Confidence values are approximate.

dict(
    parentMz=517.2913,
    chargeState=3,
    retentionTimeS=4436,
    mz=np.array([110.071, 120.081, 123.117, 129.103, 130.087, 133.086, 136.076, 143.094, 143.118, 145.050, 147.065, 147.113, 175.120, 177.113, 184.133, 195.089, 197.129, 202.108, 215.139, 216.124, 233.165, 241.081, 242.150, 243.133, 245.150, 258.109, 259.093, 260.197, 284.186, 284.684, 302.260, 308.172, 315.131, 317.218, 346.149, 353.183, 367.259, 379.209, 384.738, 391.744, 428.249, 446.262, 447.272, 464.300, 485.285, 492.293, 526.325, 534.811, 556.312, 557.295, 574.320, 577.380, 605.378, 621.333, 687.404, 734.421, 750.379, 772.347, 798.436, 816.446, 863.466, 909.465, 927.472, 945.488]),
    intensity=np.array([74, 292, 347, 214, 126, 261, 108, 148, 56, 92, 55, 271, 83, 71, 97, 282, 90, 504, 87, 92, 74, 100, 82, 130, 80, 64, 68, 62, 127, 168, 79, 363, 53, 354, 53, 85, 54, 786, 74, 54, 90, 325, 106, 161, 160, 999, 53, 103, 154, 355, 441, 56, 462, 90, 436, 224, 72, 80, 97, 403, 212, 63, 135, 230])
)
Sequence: GHLAILEELQEGLK
Confidence in the match: 0.99
Chemical formula: C69H116N18O22; Calculated monoisotopic mass: 1548.8512 Da; Precursor error: +0.6 ppm; Bond coverage: 12 of 13; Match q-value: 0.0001; Protein match: Protoporphyrinogen oxidase (PPX, D7FU83); Protein positions: 484-497; Precursor neutral mass: 1548.852 Da; Order not fixed by the main ion series: G1-H2
Annotation: b5+ = 492.293, b4+ = 379.209, b6+ = 605.378, y5+ = 574.320, y6+ = 687.404, y7+ = 816.446, b3+ = 308.172, y5-NH3+ = 557.295, y3+ = 317.218, y4+ = 446.262, b2+ = 195.089, y1+ = 147.113, y8+ = 945.488, b7+ = 734.421, y1-H2O+ = 129.103, b8+ = 863.466, a5+ = 464.300, y5-H2O+ = 556.312, y8-H2O+ = 927.472, internal LE = 243.133, y1-NH3+ = 130.087, internal EE-H2O = 241.081, y7-H2O+ = 798.436, y4-H2O+ = 428.249, internal LE-CO = 215.139, internal LQ = 242.150, immonium H = 110.071, internal EE = 259.093, internal QE = 258.109, y2+ = 260.197, a6+ = 577.380, internal QEG = 315.131

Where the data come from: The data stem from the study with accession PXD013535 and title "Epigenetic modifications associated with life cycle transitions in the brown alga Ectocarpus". This sample is of Ectocarpus siliculosus origin. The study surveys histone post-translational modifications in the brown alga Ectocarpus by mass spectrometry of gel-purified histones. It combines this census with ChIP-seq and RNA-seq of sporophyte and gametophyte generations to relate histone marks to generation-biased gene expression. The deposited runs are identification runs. Conditions of this sample: strain: Ec32; material: histones from isolated nuclei; extract: acid-extracted histones, SDS-PAGE gel band, protease digest. The proteins underwent trypsin digestion. Instrument used: Q Exactive HF-X. Fragmentation used: HCD.